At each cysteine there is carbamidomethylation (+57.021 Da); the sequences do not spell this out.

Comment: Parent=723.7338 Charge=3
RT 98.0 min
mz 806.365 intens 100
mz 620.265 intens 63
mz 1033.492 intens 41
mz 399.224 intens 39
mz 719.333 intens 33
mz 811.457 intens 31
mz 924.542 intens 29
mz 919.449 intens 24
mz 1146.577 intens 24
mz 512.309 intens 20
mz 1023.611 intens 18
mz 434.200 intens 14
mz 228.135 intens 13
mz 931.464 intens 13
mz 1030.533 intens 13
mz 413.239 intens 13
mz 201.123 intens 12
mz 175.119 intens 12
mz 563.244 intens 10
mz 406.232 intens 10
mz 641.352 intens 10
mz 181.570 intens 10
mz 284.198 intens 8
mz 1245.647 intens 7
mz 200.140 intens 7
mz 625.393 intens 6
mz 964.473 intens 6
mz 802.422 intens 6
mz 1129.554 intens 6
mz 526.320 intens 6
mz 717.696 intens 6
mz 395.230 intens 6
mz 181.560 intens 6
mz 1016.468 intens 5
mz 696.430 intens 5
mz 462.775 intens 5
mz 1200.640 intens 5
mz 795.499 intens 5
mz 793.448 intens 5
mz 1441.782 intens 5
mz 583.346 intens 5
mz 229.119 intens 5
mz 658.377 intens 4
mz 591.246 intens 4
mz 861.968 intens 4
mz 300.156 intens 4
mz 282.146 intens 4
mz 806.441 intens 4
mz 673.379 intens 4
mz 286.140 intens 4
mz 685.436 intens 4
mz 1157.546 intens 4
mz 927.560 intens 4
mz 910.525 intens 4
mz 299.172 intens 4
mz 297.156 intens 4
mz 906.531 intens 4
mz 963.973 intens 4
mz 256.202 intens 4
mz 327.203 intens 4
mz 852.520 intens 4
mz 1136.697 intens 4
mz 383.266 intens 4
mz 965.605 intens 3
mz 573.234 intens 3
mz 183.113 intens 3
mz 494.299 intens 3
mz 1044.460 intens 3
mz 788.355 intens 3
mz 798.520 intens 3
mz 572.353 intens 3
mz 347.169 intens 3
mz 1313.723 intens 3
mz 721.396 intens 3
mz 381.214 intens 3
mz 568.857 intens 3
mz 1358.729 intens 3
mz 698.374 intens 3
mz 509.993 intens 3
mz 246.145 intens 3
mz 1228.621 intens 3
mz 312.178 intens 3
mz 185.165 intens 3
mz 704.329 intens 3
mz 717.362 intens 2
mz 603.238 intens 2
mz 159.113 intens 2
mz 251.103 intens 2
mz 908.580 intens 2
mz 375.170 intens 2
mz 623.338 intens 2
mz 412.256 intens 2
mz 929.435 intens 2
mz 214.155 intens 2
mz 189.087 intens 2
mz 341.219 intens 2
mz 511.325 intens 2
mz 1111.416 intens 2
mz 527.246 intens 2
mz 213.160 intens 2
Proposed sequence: DLK[Acetyl]IEK[Acetyl]LVLNISVGESGDR (90%)
Modifications: acetylation on K3 and acetylation on K6; Formula: C94H161N25O33; Monoisotopic mass: 2168.1689 Da; Precursor mass error: +4.9 ppm; Share of listed intensity explained: 75%; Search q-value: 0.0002; Neutral mass: 2168.180 Da; Residues the ladder does not order: D1-L2, G17-D18
Annotation: [(175.119, "y1"), (185.165, "int(LV-CO)"), (200.140, "int(LN-CO)"), (201.123, "a2"), (213.160, "int(LV)"), (228.135, "int(LN)"), (229.119, "b2"), (256.202, "int(LK[Acetyl]-CO)"), (282.146, "int(EK[Acetyl]-H2O)"), (284.198, "int(LK[Acetyl])"), (286.140, "int(VGE)"), (300.156, "int(EK[Acetyl])"), (312.178, "b5-H2O 2+"), (327.203, "int(VLN)"), (341.219, "int(LNI)"), (347.169, "y3"), (381.214, "b3-H2O"), (383.266, "int(K[Acetyl]LV)"), (395.230, "int(K[Acetyl]IE-H2O)"), (399.224, "b3"), (406.232, "b6 2+"), (413.239, "int(K[Acetyl]IE)"), (434.200, "y4"), (462.775, "b7 2+"), (494.299, "b4-H2O"), (512.309, "b4"), (563.244, "y5"), (568.857, "b9 2+"), (583.346, "int(K[Acetyl]IEK[Acetyl])"), (603.238, "y6-NH3"), (620.265, "y6"), (641.352, "b5"), (719.333, "y7"), (788.355, "y8-H2O"), (793.448, "b6-H2O"), (806.365, "y8"), (811.457, "b6"), (906.531, "b7-H2O"), (919.449, "y9"), (924.542, "b7"), (1016.468, "y10-NH3"), (1023.611, "b8"), (1033.492, "y10"), (1129.554, "y11-NH3"), (1136.697, "b9"), (1146.577, "y11"), (1228.621, "y12-NH3"), (1245.647, "y12"), (1358.729, "y13")]

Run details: The material is from Saccharomyces cerevisiae. Enzymatic digestion was performed using trypsin. Fragmentation was carried out by HCD, with Orbitrap Eclipse as the instrument.